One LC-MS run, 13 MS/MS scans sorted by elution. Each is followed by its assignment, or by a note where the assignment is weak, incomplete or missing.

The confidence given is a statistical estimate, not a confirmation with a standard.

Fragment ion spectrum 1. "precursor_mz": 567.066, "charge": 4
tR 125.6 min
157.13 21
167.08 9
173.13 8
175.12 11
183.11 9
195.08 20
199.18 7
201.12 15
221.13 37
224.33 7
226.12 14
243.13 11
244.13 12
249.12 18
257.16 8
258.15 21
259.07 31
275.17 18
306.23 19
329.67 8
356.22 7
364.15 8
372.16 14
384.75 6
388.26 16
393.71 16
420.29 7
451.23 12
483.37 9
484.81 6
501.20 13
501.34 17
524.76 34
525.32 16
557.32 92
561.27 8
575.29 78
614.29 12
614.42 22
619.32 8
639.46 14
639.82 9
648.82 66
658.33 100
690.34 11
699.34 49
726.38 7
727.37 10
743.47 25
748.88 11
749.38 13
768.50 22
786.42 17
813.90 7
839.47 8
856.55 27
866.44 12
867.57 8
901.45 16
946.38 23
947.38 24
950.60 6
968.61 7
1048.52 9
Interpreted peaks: 175.12: y1, 561.27: y5, 658.33: y6, 329.67: y6(2+), 786.42: y7, 393.71: y7(2+), 901.45: y8, 451.23: y8(2+), 1048.52: y9, 524.76: y9(2+), 575.29: y10(2+), 648.82: y11(2+), 699.34: y12(2+), 748.88: y13(2+), 483.37: b4, 639.46: b6, 768.50: b7, 384.75: b7(2+), 867.57: b8, 968.61: b9, 484.81: b9(2+), 639.82: y11-18(2+), 690.34: y12-18(2+), 950.60: b9-18, 173.13: internal VT-28, 183.11: internal VT-18, 201.12: internal VT, 221.13: internal TF-28, 244.13: internal DK, 249.12: internal TF, 364.15: internal TFD, 749.38: y13(2+) isotope
Proposed peptides:
* KKLIGVEVTFTFDKPANSNR with an M+1 precursor, firm, 99%
Modified residues: none
Molecular formula: C102H166N28O30
Theoretical neutral mass: 2263.2325 Da
Matched intensity: 54%
Protein: Staphylococcal nuclease domain-containing protein 1 (Tudor-SN, Q9W0S7)
Observed mass: 2264.235 Da (M+1 peak)

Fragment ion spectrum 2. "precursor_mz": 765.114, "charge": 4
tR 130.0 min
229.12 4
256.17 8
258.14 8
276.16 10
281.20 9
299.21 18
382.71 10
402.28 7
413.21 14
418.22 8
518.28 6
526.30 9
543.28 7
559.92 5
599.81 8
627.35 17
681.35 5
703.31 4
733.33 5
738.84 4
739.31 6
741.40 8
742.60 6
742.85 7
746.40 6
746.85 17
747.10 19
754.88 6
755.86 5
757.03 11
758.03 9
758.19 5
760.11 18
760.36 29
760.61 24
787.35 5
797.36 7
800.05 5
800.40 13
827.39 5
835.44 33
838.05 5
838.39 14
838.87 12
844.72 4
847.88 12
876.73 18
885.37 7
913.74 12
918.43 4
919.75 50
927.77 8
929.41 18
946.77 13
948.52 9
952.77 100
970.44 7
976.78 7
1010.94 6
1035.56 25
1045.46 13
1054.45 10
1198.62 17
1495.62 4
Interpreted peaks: 276.16: y2, 413.21: y3, 526.30: y4, 627.35: y5, 382.71: y6(2+), 835.44: y7, 418.22: y7(2+), 948.52: y8, 1035.56: y9, 518.28: y9(2+), 1198.62: y10, 599.81: y10(2+), 681.35: y11(2+), 757.03: y18(3+), 800.05: y19(3+), 838.39: y20(3+), 876.73: y21(3+), 919.75: y22(3+), 952.77: y23(3+), 746.85: y24(4+), 299.21: b3, 543.28: b5, 787.35: b7, 733.33: b12(2+), 797.36: b13(2+), 847.88: b14(2+), 929.41: b15(2+), 1010.94: b16(2+), 1054.45: b17(2+), 703.31: b17(3+), 970.44: b24(3+), 258.14: y2-18, 746.40: y6-18, 281.20: b3-18, 838.87: b14-18(2+), 1045.46: b17-18(2+), 760.11: precursor-18(4+), 760.36: precursor-17(4+), 229.12: internal VE, 747.10: y24(4+) isotope, 760.61: precursor-17(4+) isotope
Proposed peptides:
* AKVEDDEYRTEEQTYYSIAHTIHEK with an M+2 precursor, firm, 99%
Modified residues: none
Molecular formula: C133H199N35O48
Theoretical neutral mass: 3054.4207 Da
Matched intensity: 80%
Protein: ATP-dependent helicase brm (brm, P25439)
Observed mass: 3056.427 Da (M+2 peak)

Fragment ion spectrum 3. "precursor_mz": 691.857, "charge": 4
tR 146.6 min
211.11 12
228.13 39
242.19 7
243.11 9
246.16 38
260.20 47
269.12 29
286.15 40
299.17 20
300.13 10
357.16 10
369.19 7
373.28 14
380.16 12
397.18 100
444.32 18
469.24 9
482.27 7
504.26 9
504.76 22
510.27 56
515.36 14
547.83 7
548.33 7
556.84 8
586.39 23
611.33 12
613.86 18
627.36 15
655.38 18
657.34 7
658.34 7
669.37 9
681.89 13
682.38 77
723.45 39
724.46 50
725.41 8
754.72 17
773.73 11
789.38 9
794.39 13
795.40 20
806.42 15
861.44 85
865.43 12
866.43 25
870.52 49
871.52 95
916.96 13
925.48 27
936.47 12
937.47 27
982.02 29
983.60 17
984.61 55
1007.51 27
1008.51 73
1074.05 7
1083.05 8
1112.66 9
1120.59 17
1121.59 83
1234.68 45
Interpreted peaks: 246.16: y2, 861.44: y16(2+), 925.48: y17(2+), 982.02: y18(2+), 1083.05: y19(2+), 754.72: y20(3+), 773.73: y21(3+), 228.13: b2, 299.17: b3, 916.96: y17-17(2+), 1074.05: y19-18(2+), 211.11: b2-17
Proposed peptides:
* VQAFGPW[+15.9949]LQPGVRPNAATHFNVDAR, tentative, 40%
Observed mass: 2763.399 Da

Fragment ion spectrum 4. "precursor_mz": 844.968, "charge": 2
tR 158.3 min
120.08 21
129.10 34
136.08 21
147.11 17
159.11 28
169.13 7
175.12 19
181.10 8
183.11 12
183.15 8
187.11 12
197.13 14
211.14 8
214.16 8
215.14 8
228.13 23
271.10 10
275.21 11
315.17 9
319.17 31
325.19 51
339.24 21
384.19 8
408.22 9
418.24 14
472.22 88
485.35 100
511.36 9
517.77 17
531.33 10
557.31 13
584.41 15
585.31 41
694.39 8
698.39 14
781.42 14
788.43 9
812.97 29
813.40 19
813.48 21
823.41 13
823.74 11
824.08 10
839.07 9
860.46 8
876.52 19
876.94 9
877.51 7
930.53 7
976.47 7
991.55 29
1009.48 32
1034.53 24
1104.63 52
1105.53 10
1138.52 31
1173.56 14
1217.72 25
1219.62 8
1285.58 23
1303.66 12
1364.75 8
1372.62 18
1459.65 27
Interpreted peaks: 147.11: y1, 275.21: y2, 485.35: y4, 584.41: y5, 876.52: y7, 991.55: y8, 1104.63: y9, 1217.72: y10, 1364.75: y11, 197.13: b2, 325.19: b3, 472.22: b4, 585.31: b5, 698.39: b6, 976.47: b8, 1105.53: b9, 129.10: y1-18, 408.22: b4-64, 169.13: a2, 557.31: a5, 812.97: precursor-64(2+), 183.15: internal PL-28, 211.14: internal PL, 339.24: internal PLK, 136.08: Y immonium
Proposed peptides:
* [+26.0157]-LGQM[+15.9949]ILDYEVPLKK, good, 85%
Modified residues: an acetaldehyde adduct on the N-terminus and oxidation on M4
Theoretical neutral mass: 1687.9219 Da
Matched intensity: 53%
Protein: Membrane-associated protein Hem (Hem, P55162)
Observed mass: 1687.921 Da

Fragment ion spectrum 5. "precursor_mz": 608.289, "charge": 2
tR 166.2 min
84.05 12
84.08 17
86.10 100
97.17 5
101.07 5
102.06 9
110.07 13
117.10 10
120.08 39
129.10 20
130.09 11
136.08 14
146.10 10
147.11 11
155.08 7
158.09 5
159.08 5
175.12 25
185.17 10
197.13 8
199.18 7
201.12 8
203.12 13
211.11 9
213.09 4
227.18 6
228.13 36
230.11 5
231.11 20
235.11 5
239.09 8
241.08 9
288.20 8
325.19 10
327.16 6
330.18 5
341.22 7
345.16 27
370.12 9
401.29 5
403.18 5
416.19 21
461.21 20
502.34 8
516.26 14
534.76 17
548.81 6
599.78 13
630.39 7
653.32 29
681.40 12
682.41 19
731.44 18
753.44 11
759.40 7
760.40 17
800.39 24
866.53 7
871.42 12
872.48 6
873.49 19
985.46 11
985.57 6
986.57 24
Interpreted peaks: 175.12: y1, 403.18: y2, 516.26: y3, 653.32: y4, 327.16: y4(2+), 800.39: y5, 871.42: y6, 985.46: y7, 231.11: b2, 345.16: b3, 416.19: b4, 158.09: y1-17, 146.10: a1, 203.12: a2, 599.78: precursor-17(2+), 86.10: L/I immonium, 110.07: H immonium, 120.08: F immonium
Proposed peptides:
* [+26.0157]-FGNAFHLC[+125.0477]R, fair, 75%
Observed mass: 1214.563 Da

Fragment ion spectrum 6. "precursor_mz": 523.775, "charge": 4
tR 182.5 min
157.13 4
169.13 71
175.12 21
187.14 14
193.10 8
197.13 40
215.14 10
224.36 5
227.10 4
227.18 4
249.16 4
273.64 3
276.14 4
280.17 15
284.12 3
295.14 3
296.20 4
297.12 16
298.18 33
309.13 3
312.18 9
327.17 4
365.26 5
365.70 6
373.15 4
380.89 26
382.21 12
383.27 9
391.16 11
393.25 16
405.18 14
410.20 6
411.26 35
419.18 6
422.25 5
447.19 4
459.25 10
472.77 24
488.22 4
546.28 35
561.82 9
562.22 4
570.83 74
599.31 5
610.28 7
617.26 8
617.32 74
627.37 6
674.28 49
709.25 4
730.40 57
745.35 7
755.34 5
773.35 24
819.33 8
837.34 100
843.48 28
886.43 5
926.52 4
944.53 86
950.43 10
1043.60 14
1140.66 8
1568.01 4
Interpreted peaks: 175.12: y1, 312.18: y2, 459.25: y3, 546.28: y4, 273.64: y4(2+), 617.32: y5, 730.40: y6, 365.70: y6(2+), 843.48: y7, 422.25: y7(2+), 944.53: y8, 472.77: y8(2+), 1043.60: y9, 1140.66: y10, 570.83: y10(2+), 380.89: y10(3+), 627.37: y11(2+), 276.14: b2, 391.16: b3, 488.22: b4, 617.26: b5, 309.13: b5(2+), 674.28: b6, 837.34: b7, 419.18: b7(2+), 950.43: b8, 599.31: y5-18, 926.52: y8-18, 561.82: y10-18(2+), 327.17: b3-64, 373.15: b3-18, 610.28: b6-64, 773.35: b7-64, 819.33: b7-18, 886.43: b8-64, 169.13: internal PV-28, 187.14: internal TL-28, 197.13: internal PV, 215.14: internal TL, 227.10: internal PE, 227.18: internal LI, 280.17: internal PVT-18, 284.12: internal PEG, 298.18: internal PVT, 411.26: internal IPVT, 447.19: internal PEGY
Proposed peptides:
* KM[+15.9949]DPEGYIPVTLIASFHR with an M+2 precursor, firm, 99%
Modified residues: oxidation on M2
Molecular formula: C95H148N24O27S
Theoretical neutral mass: 2089.0666 Da
Matched intensity: 88%
Observed mass: 2091.071 Da (M+2 peak)

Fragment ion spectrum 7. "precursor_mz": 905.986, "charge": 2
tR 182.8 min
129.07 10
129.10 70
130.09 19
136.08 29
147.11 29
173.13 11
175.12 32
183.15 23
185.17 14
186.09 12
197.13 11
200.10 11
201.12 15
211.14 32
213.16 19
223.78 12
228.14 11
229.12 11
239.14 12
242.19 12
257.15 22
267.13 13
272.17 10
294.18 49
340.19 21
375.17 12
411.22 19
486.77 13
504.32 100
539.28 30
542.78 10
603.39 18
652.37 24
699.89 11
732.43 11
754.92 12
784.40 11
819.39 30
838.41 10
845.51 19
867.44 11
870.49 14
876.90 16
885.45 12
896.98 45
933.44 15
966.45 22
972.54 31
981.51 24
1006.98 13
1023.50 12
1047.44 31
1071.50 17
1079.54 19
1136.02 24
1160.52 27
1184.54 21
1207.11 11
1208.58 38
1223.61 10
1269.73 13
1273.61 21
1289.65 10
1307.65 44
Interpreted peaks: 147.11: y1, 294.18: y2, 504.32: y4, 603.39: y5, 732.43: y6, 845.51: y7, 1269.73: y11, 699.89: y12(2+), 966.45: b8, 1079.54: b9, 1208.58: b10, 1307.65: b11, 129.10: y1-18, 130.09: y1-17, 267.13: b2-18, 1289.65: b11-18, 257.15: a2, 896.98: precursor-18(2+)
Proposed peptides:
* [+42.0106]-EIQESSHIIEVPIFK, fair, 80%
Observed mass: 1809.957 Da

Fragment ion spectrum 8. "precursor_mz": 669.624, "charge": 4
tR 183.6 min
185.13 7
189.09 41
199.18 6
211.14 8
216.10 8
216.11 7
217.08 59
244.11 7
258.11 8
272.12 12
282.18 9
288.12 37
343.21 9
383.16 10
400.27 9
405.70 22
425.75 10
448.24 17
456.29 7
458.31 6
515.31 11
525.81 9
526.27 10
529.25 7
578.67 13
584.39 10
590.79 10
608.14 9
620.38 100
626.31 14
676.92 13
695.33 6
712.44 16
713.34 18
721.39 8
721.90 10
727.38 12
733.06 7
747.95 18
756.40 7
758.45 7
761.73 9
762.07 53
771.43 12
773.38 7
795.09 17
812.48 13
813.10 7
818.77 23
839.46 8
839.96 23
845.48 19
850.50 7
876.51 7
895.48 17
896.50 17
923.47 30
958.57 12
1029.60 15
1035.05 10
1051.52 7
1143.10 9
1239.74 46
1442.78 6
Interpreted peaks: 458.31: y4, 758.45: y7, 845.48: y8, 958.57: y9, 1029.60: y10, 515.31: y10(2+), 1239.74: y12, 620.38: y12(2+), 676.92: y13(2+), 712.44: y14(2+), 747.95: y15(2+), 812.48: y16(2+), 876.51: y17(2+), 244.11: b2, 529.25: b4, 626.31: b5, 713.34: b6, 405.70: b7(2+), 923.47: b8, 526.27: b9(2+), 590.79: b10(2+), 695.33: b6-18, 216.11: a2, 895.48: a8, 185.13: internal AI, 211.14: internal PI, 258.11: internal QE, 272.12: internal EAA, 282.18: internal AIP
Proposed peptides:
* GWERPSPIQEAAIPIALSGKDVLAR with an M+1 precursor, firm, 99%
Modified residues: none
Molecular formula: C120H196N34O35
Theoretical neutral mass: 2673.4602 Da
Matched intensity: 48%
Protein: ATP-dependent RNA helicase me31b (me31B, P23128)
Observed mass: 2674.467 Da (M+1 peak)

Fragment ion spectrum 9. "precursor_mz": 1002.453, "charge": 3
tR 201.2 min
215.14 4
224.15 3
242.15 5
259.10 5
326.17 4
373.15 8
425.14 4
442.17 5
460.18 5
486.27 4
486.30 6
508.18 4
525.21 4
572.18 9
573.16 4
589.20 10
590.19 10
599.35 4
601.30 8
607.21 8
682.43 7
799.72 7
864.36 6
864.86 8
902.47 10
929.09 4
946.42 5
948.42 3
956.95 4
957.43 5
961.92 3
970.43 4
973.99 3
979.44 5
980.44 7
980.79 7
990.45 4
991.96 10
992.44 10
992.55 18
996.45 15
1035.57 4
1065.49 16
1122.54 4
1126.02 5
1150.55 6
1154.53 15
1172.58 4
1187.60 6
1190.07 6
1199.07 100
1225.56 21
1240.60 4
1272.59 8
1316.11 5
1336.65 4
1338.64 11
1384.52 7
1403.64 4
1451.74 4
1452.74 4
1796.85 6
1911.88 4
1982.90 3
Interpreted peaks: 996.45: y7, 1154.53: y9, 1225.56: y10, 1338.64: y11, 1451.74: y12, 1796.85: y15, 1911.88: y16, 1982.90: y17, 991.96: y17(2+), 1065.49: y18(2+), 1150.55: y20(2+), 1199.07: y21(2+), 1272.59: y22(2+), 1316.11: y23(2+), 259.10: b3, 373.15: b4, 460.18: b5, 607.21: b6, 979.44: y7-17, 1190.07: y21-18(2+), 1240.60: y22-64(2+), 442.17: b5-18, 589.20: b6-18, 590.19: b6-17, 486.27: internal PGLFA, 601.30: internal PGLFAD, 980.44: y7-17 isotope, 1452.74: y12 isotope
Proposed peptides:
* NSGNSM[+15.9949]PGLFADSEELLASAHQQC[+125.0477]LDK with an M+2 precursor, firm, 99%
Modified residues: oxidation on M6 and N-ethylmaleimide on C24
Molecular formula: C125H195N35O47S2
Theoretical neutral mass: 3002.3386 Da
Matched intensity: 62%
Protein: E3 SUMO-protein ligase RanBP2 (Nup358, A0A0B4K7J2)
Observed mass: 3004.337 Da (M+2 peak)

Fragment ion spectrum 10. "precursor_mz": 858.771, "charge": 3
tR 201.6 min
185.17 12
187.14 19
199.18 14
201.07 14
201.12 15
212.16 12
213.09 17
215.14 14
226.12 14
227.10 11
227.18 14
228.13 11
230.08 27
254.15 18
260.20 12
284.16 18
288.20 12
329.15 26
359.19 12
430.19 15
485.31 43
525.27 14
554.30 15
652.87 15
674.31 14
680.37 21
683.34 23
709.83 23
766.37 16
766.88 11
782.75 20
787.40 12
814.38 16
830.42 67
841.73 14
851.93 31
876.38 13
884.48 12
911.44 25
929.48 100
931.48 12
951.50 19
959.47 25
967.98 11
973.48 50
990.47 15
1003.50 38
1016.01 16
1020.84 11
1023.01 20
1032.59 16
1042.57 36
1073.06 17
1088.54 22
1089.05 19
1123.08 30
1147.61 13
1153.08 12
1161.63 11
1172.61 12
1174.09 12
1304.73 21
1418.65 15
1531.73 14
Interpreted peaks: 288.20: y2, 554.30: y4, 683.34: y5, 830.42: y6, 929.48: y7, 1042.57: y8, 959.47: y16(2+), 1016.01: y17(2+), 1123.08: y19(2+), 1172.61: y20(2+), 230.08: b2, 329.15: b3, 430.19: b4, 674.31: b12(2+), 1418.65: b13, 709.83: b13(2+), 1531.73: b14, 766.37: b14(2+), 525.27: b5-18, 911.44: b9-64, 187.14: internal TL-28, 199.18: internal LL-28, 201.12: internal VT, 215.14: internal TL, 227.18: internal LL
Proposed peptides:
* NDVTLLGM[+15.9949]DKEDALIVFEEHIR with an M+1 precursor, firm, 99%
Modified residues: oxidation on M8
Molecular formula: C112H181N29O38S
Theoretical neutral mass: 2572.2843 Da
Matched intensity: 47%
Protein: LD24714p (Prp40, Q9VQK5)
Observed mass: 2573.291 Da (M+1 peak)

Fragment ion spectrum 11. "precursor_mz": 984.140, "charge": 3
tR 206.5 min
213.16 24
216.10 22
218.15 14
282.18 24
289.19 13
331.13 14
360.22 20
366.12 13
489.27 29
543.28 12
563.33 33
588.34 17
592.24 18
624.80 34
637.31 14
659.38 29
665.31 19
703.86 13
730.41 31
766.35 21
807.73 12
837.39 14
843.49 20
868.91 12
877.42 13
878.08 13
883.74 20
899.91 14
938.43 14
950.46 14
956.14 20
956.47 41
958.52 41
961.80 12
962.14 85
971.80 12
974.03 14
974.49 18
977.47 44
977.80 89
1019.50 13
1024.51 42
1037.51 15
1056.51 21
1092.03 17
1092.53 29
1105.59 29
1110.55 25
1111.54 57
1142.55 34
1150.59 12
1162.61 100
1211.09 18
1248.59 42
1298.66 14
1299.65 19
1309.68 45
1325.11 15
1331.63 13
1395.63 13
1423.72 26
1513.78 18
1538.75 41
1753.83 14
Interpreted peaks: 563.33: y4, 1024.51: y9, 1111.54: y10, 1248.59: y11, 624.80: y11(2+), 1395.63: y12, 899.91: y16(2+), 956.47: y17(2+), 1056.51: y19(2+), 1092.03: y20(2+), 1142.55: y21(2+), 1211.09: y22(2+), 1325.11: y23(2+), 883.74: y23(3+), 665.31: b5, 766.35: b6, 837.39: b7, 938.43: b8, 1037.51: b9, 1150.59: b10, 703.86: b13(2+), 950.46: y8-17, 1331.63: y12-64, 1110.55: y21-64(2+), 282.18: b3-18, 1019.50: b9-18, 637.31: a5, 962.14: precursor-64(3+), 977.47: precursor-18(3+), 977.80: precursor-17(3+), 213.16: internal VI, 331.13: internal SDQ, 366.12: internal C[+125.0477]H, 1092.53: y20(2+) isotope
Proposed peptides:
* VSIC[+125.0477]HTATVIANAFM[+15.9949]HSGTTSDQFLR with an M+2 precursor, firm, 99%
Modified residues: N-ethylmaleimide on C4 and oxidation on M15
Molecular formula: C127H198N36O41S2
Theoretical neutral mass: 2947.3957 Da
Matched intensity: 57%
Protein: 26S proteasome non-ATPase regulatory subunit 1 (Rpn2, Q9V3P6)
Observed mass: 2949.398 Da (M+2 peak)

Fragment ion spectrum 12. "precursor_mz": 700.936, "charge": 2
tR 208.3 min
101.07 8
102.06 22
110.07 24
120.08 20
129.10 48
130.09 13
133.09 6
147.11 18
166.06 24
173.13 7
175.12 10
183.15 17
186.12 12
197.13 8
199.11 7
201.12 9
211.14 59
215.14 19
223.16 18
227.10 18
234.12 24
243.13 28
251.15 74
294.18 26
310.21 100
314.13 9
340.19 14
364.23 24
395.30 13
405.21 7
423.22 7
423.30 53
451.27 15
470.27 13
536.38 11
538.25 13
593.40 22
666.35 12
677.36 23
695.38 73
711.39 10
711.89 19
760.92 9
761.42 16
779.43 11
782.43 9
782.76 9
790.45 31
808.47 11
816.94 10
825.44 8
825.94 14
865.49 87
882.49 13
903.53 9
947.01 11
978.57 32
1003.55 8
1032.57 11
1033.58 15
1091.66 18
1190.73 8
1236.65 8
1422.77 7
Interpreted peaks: 175.12: y1, 470.27: y4, 695.38: y6, 808.47: y7, 865.49: y8, 978.57: y9, 1091.66: y10, 1190.73: y11, 211.14: b2, 310.21: b3, 423.30: b4, 536.38: b5, 593.40: b6, 183.15: a2, 395.30: a4, 199.11: internal PT, 101.07: Q immonium
Proposed peptides:
* [+26.0157]-LAVLLGLPQPPTR, good, 90%
Modified residues: an acetaldehyde adduct on the N-terminus
Theoretical neutral mass: 1399.8551 Da
Matched intensity: 41%
Protein: Eukaryotic translation initiation factor 3 subunit A (eIF3a, Q9VN25)
Observed mass: 1399.857 Da

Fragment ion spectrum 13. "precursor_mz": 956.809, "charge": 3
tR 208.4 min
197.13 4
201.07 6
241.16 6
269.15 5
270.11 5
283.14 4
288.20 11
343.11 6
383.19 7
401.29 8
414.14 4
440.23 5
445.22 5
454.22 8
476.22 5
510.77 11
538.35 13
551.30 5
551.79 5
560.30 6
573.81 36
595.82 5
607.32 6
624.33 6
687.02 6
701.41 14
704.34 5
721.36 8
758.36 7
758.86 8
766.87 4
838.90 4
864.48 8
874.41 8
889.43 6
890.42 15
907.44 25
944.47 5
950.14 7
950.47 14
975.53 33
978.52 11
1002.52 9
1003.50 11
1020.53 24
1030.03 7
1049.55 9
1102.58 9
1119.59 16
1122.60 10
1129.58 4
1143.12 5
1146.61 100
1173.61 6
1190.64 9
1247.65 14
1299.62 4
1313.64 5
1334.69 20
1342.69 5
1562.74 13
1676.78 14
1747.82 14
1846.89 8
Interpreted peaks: 288.20: y2, 401.29: y3, 538.35: y4, 701.41: y5, 864.48: y6, 978.52: y7, 1049.55: y8, 1146.61: y9, 573.81: y9(2+), 1247.65: y10, 624.33: y10(2+), 1334.69: y11, 1562.74: y12, 1676.78: y13, 838.90: y13(2+), 1747.82: y14, 874.41: y14(2+), 1846.89: y15, 607.32: b5, 721.36: b6, 907.44: b7, 454.22: b7(2+), 1020.53: b8, 510.77: b8(2+), 1119.59: b9, 560.30: b9(2+), 1190.64: b10, 595.82: b10(2+), 766.87: b12(2+), 1129.58: y9-17, 476.22: b4-18, 704.34: b6-17, 889.43: b7-18, 890.42: b7-17, 445.22: b7-18(2+), 1002.52: b8-18, 1003.50: b8-17, 551.30: b9-18(2+), 551.79: b9-17(2+), 1173.61: b10-17, 758.36: b12-17(2+), 950.14: precursor-18(3+), 950.47: precursor-17(3+), 283.14: internal PAN, 343.11: internal NC[+125.0477], 414.14: internal ANC[+125.0477], 758.86: b12-17(2+) isotope
Proposed peptides:
* QLHDINWIVANC[+125.0477]STPANYYHILR with an M+2 precursor, firm, 99%
Modified residues: N-ethylmaleimide on C12
Molecular formula: C130H192N36O36S
Theoretical neutral mass: 2865.4021 Da
Matched intensity: 81%
Protein: 2-oxoglutarate dehydrogenase, mitochondrial (Ogdh1, A8JNU6)
Observed mass: 2867.405 Da (M+2 peak)

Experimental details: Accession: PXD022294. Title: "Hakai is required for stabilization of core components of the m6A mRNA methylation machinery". Taxonomy: Drosophila melanogaster. Conditions of this sample: strain: S2R+; material: cells; genotype: control knockdown (lacZ dsRNA). The protein sample was treated with trypsin for digestion. Recorded with HCD fragmentation (instrument: Q Exactive Plus).